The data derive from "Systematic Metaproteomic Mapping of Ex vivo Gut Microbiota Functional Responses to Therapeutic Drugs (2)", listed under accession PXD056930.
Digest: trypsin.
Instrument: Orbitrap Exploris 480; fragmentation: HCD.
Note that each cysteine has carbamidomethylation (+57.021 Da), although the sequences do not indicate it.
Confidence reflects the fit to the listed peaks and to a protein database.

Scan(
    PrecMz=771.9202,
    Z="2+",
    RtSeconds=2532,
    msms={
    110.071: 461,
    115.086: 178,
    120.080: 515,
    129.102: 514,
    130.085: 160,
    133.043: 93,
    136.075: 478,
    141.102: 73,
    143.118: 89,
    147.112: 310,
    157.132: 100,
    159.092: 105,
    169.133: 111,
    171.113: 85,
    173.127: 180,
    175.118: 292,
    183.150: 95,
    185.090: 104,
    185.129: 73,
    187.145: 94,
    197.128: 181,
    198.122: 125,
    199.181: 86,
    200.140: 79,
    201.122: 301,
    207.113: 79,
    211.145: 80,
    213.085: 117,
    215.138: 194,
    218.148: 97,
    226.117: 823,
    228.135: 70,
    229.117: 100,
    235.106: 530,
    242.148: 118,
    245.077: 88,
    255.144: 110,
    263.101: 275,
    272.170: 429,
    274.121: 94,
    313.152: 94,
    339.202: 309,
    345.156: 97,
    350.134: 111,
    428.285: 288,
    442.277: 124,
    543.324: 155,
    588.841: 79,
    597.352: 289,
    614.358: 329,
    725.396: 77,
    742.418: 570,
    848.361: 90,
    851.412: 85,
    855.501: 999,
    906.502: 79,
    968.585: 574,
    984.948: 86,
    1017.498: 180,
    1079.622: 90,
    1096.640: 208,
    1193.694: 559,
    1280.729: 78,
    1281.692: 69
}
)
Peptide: DFSPQILQATGIPR
Assignment confidence: very high
PTMs: none | Mass error: +3.7 ppm | Bond coverage: 11 of 13 | Order not shown by the fragments: D1-F2, G11-I12
Fragment assignments:
y1	175.118
y2	272.170
y4	442.277
y5	543.324
y6	614.358
y7	742.418
y8	855.501
y9	968.585
y10	1096.640
y11	1193.694
y11++	597.352
y12	1280.729
b2	263.101
b3	350.134
y2-NH3	255.144
y7-NH3	725.396
y10-NH3	1079.622
y11-NH3++	588.841
a2	235.106
int. GI-CO	143.118
int. GI	171.113
int. IP-CO	183.150
int. SP	185.090
int. PQ-CO	198.122
int. IP	211.145
int. PQ	226.117
int. QI	242.148
int. SPQ	313.152
int. PQI	339.202
immonium F	120.080